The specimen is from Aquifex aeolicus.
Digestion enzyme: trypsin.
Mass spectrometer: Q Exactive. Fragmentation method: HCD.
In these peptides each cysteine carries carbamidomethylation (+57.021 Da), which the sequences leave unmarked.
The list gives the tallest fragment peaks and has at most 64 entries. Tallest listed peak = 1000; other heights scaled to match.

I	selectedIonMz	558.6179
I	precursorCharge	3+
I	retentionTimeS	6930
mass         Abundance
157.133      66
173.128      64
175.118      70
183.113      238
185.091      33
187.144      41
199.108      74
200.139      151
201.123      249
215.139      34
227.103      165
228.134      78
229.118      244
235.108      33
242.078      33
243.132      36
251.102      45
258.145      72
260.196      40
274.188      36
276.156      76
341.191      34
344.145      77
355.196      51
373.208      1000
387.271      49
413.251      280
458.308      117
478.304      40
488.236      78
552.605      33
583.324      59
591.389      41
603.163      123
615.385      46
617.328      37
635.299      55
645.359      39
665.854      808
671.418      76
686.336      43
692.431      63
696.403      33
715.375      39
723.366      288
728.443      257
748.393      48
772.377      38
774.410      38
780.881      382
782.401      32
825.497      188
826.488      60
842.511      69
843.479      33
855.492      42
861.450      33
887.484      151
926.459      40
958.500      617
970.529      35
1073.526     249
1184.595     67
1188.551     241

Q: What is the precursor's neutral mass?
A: Subtract 1.00728 from the m/z and multiply the result by 3: 1672.832 Da.

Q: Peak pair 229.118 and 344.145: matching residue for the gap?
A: The spacing comes out at 115.027. That corresponds to aspartate (D), residue mass 115.027.

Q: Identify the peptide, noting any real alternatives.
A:
1. LDDPSRLELFDPEK (confident, 99%)

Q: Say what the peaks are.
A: 185.091 [internal-PS] | 199.108 [internal-PE-CO] | 201.123 [a2] | 215.139 [internal-LE-CO] | 227.103 [internal-PE] | 229.118 [b2] | 243.132 [internal-LE] | 258.145 [y2-H2O] | 276.156 [y2] | 341.191 [internal-PSR] | 344.145 [b3] | 355.196 [y3-H2O] | 373.208 [y3] | 488.236 [y4] | 583.324 [internal-PSRLE] | 617.328 [y10 2+] | 635.299 [y5] | 665.854 [y11 2+] | 696.403 [internal-PSRLEL] | 723.366 [y12 2+] | 748.393 [y6] | 780.881 [y13 2+] | 926.459 [b8]

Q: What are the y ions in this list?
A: y2, y3, y4, y5, y6, y10, y11, y12 and y13.

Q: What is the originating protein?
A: Methyltransferase domain-containing protein (aq_1457, O67440), residues 13 to 26.

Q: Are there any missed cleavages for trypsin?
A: Missed sites: 1, after R6.

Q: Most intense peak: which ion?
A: That peak, m/z 373.208, is y3: the last 3 residues (PEK), charge 1+.